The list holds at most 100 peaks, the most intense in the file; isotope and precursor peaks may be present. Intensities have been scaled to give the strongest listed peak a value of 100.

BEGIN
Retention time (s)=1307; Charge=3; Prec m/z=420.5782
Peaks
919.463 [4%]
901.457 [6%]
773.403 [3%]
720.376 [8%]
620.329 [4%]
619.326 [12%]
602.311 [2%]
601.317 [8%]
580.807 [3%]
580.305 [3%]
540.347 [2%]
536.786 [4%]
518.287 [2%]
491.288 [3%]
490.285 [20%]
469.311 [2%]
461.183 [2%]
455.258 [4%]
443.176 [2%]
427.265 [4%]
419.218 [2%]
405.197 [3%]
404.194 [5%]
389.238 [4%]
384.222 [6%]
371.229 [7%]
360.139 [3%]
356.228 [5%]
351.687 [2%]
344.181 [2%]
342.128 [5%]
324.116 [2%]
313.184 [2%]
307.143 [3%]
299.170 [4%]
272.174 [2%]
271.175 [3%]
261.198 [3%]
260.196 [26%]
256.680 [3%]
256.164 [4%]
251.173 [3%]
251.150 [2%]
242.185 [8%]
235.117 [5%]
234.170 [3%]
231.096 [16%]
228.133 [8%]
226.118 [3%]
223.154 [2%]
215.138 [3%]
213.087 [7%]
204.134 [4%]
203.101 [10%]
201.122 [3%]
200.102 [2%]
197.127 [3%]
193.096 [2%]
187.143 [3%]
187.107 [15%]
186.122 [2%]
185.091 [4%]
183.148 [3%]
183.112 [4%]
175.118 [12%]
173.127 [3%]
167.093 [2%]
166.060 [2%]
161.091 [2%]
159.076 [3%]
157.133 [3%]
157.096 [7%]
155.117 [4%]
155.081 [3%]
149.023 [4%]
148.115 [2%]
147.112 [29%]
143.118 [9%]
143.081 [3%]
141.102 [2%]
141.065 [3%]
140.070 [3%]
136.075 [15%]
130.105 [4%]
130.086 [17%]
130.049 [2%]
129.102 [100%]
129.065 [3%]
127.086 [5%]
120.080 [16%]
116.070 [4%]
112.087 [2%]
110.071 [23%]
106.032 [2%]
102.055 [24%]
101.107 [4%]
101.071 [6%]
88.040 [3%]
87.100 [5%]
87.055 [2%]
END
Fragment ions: 147.112 y1 +K | 260.196 y2 +L | 389.238 y3 +E | 490.285 y4 +T | 619.326 y5 +E | 720.376 y6 +T | 919.463 y9 +GAA | 242.185 b2 +IK | 469.311 b5 +VGA | 540.347 b6 +A | 129.102 y1-H2O | 130.086 y1-NH3 | 371.229 y3-H2O | 601.317 y5-H2O | 351.687 y6-H2O(2+) | 773.403 y7-H2O | 901.457 y9-H2O | 200.102 internal GAA | 228.133 internal VGA | 299.170 internal VGAA | 342.128 internal ETE-H2O | 344.181 internal TEL | 356.228 internal KVGA | 360.139 internal ETE | 461.183 internal TETE | 101.107 Imm-K | 102.055 Imm-E | 130.105 y1-H2O 13C | 148.115 y1 13C | 261.198 y2 13C | 491.288 y4 13C | 620.329 y5 13C
Best match: IKVGAATETELK
Probability: 0.99
Competing matches: none
Modified residues: none; Formula: C55H98N14O19; Monoisotopic mass: 1258.7133 Da; Precursor error: -0.4 ppm; Explained intensity: 52%; Cleavages seen: 9 of 11; From protein: 60 kDa chaperonin (PTTT1_LOCUS29181, A0A8J9X3L6); Organism: Phaeodactylum tricornutum; Measured neutral mass: 1258.713 Da; Residues whose order the peaks leave open: I1-K2, G4-A5

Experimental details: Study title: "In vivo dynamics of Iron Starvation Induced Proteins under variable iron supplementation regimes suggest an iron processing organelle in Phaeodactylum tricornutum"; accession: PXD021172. Organism: Phaeodactylum tricornutum. Conditions of this sample: material: cells. Digested with trypsin. MS instrument: Q Exactive Plus.